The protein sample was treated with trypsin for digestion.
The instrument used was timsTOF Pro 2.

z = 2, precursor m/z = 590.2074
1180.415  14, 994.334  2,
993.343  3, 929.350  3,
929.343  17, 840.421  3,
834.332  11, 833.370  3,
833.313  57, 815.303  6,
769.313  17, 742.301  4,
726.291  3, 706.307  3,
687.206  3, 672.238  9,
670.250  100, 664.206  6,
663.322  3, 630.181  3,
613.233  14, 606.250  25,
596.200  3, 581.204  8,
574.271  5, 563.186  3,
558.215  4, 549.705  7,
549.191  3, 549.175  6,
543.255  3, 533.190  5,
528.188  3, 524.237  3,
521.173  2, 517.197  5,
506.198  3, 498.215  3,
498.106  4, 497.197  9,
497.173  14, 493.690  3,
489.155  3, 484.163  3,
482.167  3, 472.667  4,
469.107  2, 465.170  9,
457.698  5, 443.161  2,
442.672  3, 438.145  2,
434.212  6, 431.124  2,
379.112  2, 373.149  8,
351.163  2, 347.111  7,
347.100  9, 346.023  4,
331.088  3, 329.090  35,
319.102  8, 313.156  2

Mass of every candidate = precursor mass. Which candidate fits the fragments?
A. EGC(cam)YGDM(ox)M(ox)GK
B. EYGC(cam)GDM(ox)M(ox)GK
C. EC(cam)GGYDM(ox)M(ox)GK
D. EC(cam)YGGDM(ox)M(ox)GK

EGC(cam)YGDM(ox)M(ox)GK, option A. The matched b and y ions number 7 for A, 4 for B, 5 for C and 4 for D.

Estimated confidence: confident
Fragment annotation: 351.16 -> y3 +M(ox)GK, 613.23 -> y5 +DM(ox), 670.25 -> y6 +G, 833.31 -> y7 +Y, 993.34 -> y8 +C(cam), 497.17 -> y8++, 347.10 -> b3 +EGC(cam), 596.20 -> y5-NH3, 606.25 -> y6-CH4SO, 769.31 -> y7-CH4SO, 815.30 -> y7-H2O, 929.34 -> y8-CH4SO, 329.09 -> b3-H2O, 549.18 -> b5-H2O, 664.21 -> b6-H2O, 319.10 -> a3, 581.20 -> precursor-H2O++, 438.15 -> int(GC(cam)YG)